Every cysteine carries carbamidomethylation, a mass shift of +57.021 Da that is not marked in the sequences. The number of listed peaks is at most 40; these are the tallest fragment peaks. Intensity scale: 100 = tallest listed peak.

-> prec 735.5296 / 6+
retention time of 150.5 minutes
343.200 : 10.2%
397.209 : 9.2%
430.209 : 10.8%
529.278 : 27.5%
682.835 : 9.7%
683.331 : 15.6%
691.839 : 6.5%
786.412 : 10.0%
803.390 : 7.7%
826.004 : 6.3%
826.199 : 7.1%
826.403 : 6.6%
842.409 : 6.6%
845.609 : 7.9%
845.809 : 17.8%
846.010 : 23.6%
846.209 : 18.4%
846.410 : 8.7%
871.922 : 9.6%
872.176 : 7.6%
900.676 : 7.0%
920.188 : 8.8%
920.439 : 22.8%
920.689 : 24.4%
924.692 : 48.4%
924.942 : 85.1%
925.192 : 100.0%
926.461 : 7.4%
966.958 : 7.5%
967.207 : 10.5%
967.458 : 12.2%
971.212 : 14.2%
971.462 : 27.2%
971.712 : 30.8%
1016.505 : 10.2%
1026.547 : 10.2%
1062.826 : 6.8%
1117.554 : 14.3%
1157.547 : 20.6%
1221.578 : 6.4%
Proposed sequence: ALVDKWPDFNTVVVRPREQEMGDDLDQHTNTYQIYSK - 60%
Labelled peaks: 397.21 (y3); 682.84 (y11-H2O²⁺); 683.33 (y11-NH3²⁺); 691.84 (y11²⁺); 1016.51 (y8); 1117.55 (y9)

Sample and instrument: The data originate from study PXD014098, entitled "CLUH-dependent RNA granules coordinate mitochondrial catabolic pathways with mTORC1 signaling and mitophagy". The sample derives from Mus musculus. The study asks how the mRNA-binding protein CLUH organises mitochondrial metabolism in liver cells in response to nutrients. Label-free proteomics compared primary hepatocytes from liver-specific Cluh knockout mice and wild-type littermates, under basal glucose-rich medium and after 2 h of HBSS starvation. Recorded for this sample: material: primary hepatocytes; genotype: liver-specific Cluh knockout. Digestion of the proteins employed trypsin. Peptides were fragmented with HCD and the spectra were recorded on Q Exactive.